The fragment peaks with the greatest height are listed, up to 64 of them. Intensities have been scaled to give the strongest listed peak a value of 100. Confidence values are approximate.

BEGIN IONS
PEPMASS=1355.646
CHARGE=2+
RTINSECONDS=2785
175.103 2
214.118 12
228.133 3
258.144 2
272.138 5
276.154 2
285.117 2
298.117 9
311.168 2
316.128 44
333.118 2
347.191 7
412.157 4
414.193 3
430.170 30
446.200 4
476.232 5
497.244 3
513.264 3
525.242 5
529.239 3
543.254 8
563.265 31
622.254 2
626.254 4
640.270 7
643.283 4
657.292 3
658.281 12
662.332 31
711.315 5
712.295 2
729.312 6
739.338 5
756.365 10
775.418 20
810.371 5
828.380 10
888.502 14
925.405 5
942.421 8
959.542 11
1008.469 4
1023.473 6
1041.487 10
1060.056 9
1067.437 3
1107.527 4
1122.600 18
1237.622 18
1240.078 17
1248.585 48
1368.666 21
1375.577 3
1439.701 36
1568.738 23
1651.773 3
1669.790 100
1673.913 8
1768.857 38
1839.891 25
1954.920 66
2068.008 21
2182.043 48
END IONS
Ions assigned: y2 +EK (276.15); y3 +A (347.19); y4 +E (476.23); y5 +S (563.27); y6 +V (662.33); y7 +I (775.42); y8 +L (888.50); y9 +A (959.54); y10 +Y (1122.60); y11 +D (1237.62); y12 +M (1368.67); y13 +A (1439.70); y14 +E (1568.74); y15 +T (1669.79); y16 +V (1768.86); y17 +A (1839.89); y18 +D (1954.92); y19 +I (2068.01); y20 +N (2182.04); b2 +VN (214.12); b3 +P (311.17); b4 +W[+31.9898] (529.24); b5 +N (643.28); b6 +I (756.37); b8 +DA (942.42); b9 +V (1041.49); y2-H2O (258.14); y15-H2O (1651.77); y22-H2O++ (1240.08); b5-NH3 (626.25); b6-NH3 (739.34); b8-NH3 (925.41); b9-H2O (1023.47); internal NI (228.13); internal PW[+31.9898] (316.13); internal W[+31.9898]N (333.12); internal NIDA (414.19); internal NPW[+31.9898] (430.17); internal W[+31.9898]NI (446.20); internal PW[+31.9898]NI (543.25); internal PW[+31.9898]NID (658.28); internal PW[+31.9898]NIDA (729.31)
Proposed peptides: {"VNPW[+31.9898]NIDAVTEAMDYALIVSEAEK": "fairly confident"}
Modifications: dioxidation on W4
Monoisotopic mass: 2709.2844 Da
Bond coverage: 21 of 23
From protein: Alpha,alpha-trehalose-phosphate synthase [UDP-forming] 5 (TPS5, O23617)
Position in protein: 494-517
Species: Arabidopsis thaliana

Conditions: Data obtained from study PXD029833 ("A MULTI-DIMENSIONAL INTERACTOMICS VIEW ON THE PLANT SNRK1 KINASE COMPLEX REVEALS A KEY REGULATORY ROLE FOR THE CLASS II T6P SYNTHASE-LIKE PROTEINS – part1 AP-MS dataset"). The sample was taken from Arabidopsis thaliana. The peptides come from proteins digested with trypsin.